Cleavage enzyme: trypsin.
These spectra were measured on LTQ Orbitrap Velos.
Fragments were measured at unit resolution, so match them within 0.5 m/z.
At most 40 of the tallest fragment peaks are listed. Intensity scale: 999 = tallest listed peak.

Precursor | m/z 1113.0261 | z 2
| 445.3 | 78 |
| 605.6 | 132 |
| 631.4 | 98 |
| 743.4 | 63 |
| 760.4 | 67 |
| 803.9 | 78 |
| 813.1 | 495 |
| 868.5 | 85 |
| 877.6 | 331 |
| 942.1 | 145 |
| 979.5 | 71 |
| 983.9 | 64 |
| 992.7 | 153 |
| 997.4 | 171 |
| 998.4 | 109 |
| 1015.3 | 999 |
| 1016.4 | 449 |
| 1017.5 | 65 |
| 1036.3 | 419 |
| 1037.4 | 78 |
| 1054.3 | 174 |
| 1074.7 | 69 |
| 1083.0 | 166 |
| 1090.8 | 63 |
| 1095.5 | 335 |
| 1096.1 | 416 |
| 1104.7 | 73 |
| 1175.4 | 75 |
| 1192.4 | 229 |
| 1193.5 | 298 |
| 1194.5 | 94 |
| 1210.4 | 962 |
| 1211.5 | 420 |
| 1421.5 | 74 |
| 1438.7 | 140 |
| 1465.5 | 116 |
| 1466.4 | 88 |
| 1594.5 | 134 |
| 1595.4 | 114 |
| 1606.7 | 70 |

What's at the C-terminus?
R (arginine).

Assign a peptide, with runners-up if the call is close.
LKTEEGEIDYSAEEGENRR - firm, 99%

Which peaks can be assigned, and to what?
445.3,y3
631.4,y5
760.4,y6
1210.4,y10
605.6,y10(2+)
1438.7,y12
813.1,y14(2+)
877.6,y15(2+)
942.1,y16(2+)
992.7,y17(2+)
1015.3,b9
1465.5,b13
1594.5,b14
743.4,y6-17
1192.4,y10-18
1193.5,y10-17
1421.5,y12-17
1606.7,y14-18
803.9,y14-18(2+)
997.4,b9-18
1016.4,b9 isotope
1194.5,y10-17 isotope
1211.5,y10 isotope
1466.4,b13 isotope
1595.4,b14 isotope

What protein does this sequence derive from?
Heterogeneous nuclear ribonucleoprotein L-like (HNRNPLL, Q8WVV9), residues 25 to 43.

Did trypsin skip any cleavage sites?
Yes, 2; the enzyme did not cut after K2 and R18.

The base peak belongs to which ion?
The annotation at m/z 1015.3 is b9, which stands for the first 9 residues (LKTEEGEID), charge 1+.